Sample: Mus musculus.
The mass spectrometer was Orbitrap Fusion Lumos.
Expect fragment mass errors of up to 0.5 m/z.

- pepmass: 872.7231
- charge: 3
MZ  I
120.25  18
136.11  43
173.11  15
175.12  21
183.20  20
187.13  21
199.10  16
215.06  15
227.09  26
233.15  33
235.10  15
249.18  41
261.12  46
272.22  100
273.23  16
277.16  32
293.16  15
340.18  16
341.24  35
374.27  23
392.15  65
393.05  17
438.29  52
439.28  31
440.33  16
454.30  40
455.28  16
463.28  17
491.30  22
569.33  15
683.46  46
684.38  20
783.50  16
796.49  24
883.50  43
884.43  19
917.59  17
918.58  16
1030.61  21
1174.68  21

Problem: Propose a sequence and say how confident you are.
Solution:
#1 FEDVYEPYISTGSFSINDLS[+79.9663]PR [0.99]

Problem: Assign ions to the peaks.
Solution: imm. Y = 136.11, y(1) = 175.12, a(2) = 249.18, y(2) = 272.22, b(2) = 277.16, y(3)-H3PO4 = 341.24, b(3) = 392.15, b(3) isotope = 393.05, y(4)-H3PO4 = 454.30, y(4)-H3PO4 isotope = 455.28, a(4) = 463.28, b(4) or y(8)++ = 491.30, y(5)-H3PO4 = 569.33, y(6)-H3PO4 = 683.46, y(6)-H3PO4 isotope = 684.38, b(6) = 783.50, y(7)-H3PO4 = 796.49, y(8)-H3PO4 = 883.50, y(8)-H3PO4 isotope = 884.43, y(16)++ = 917.59, y(9)-H3PO4 = 1030.61, y(11)-H3PO4 = 1174.68